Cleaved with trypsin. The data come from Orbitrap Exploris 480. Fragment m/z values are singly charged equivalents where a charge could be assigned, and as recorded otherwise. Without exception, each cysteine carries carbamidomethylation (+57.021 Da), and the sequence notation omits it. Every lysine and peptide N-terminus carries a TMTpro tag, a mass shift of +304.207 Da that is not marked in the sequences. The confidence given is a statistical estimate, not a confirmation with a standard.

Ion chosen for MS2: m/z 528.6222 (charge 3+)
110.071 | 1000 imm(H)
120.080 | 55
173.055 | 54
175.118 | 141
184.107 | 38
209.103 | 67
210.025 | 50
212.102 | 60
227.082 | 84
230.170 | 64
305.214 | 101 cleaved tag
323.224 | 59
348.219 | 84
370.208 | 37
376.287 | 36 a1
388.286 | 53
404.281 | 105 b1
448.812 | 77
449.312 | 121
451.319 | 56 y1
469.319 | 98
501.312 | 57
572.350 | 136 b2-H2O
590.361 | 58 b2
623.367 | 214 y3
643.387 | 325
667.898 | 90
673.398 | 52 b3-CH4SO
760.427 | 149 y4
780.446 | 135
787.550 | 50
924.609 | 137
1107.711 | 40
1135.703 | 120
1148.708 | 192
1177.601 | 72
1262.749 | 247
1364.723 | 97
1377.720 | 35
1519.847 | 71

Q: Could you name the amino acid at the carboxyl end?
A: K, lysine.

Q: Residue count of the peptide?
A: 8 residues long.

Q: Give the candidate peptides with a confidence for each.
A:
#1 VWM[Oxidation]SHGDK, probability 0.99

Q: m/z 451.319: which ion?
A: The peak at m/z 451.319 is assigned to y1, which represents the last residue (K), charge 1+.